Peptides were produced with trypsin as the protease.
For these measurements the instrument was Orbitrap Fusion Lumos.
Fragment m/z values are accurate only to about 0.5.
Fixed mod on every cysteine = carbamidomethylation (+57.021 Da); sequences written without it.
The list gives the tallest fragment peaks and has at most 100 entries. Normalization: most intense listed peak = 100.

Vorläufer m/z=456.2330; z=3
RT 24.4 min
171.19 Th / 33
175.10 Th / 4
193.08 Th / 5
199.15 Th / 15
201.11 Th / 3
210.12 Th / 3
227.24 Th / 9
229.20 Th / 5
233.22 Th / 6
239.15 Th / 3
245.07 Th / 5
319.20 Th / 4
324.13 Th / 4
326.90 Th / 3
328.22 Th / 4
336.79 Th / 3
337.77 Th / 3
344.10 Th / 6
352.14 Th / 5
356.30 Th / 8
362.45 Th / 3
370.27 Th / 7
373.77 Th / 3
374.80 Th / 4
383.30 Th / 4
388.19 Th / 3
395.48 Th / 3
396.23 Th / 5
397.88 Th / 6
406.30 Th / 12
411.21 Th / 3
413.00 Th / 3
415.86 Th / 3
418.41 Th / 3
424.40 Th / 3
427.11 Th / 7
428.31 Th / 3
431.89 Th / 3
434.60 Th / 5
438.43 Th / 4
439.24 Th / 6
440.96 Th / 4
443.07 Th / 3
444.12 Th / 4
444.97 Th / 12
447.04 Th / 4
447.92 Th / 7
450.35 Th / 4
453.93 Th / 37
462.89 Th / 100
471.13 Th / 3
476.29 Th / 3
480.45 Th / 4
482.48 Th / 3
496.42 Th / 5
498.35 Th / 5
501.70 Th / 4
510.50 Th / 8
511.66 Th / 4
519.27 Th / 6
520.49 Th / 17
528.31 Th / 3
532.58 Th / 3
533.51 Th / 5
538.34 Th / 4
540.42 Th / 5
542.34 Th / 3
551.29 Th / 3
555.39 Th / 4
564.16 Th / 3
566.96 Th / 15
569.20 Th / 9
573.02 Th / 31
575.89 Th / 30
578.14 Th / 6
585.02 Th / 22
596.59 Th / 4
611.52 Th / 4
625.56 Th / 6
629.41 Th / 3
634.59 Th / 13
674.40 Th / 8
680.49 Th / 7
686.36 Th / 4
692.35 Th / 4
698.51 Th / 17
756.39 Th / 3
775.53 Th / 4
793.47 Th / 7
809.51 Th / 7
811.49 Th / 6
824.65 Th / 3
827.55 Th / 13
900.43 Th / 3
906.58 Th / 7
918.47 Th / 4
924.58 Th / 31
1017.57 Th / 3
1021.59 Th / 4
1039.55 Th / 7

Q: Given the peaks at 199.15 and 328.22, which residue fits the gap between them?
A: Gap 129.07: glutamate (E), residue mass 129.04.

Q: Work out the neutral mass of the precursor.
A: Neutral mass: 1365.677 Da; formula: (m/z − 1.00728) × 3.

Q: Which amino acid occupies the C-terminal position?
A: L/I, leucine or isoleucine.

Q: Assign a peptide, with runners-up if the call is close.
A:
* VVEDPEEAKHTI [almost certain]

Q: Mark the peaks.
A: a2 171.19, b2 199.15, y2 233.22, b3 328.22, y3 370.27, y8-H2O++ 453.93, y8++ 462.89, y4 498.35, y9++ 520.49, b5 540.42, y10-H2O++ 575.89, y10++ 585.02, y11++ 634.59, y6 698.51, y7 827.55, y8 924.58, y9 1039.55

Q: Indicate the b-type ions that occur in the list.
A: b2, b3 and b5.

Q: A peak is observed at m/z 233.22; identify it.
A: m/z 233.22 = y2; the last 2 residues (TI), charge 1+.

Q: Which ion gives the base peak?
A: You are looking at y8++ at m/z 462.89, which corresponds to the last 8 residues (PEEAKHTI), charge 2+.

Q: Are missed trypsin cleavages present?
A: Missed sites: 1, after K9.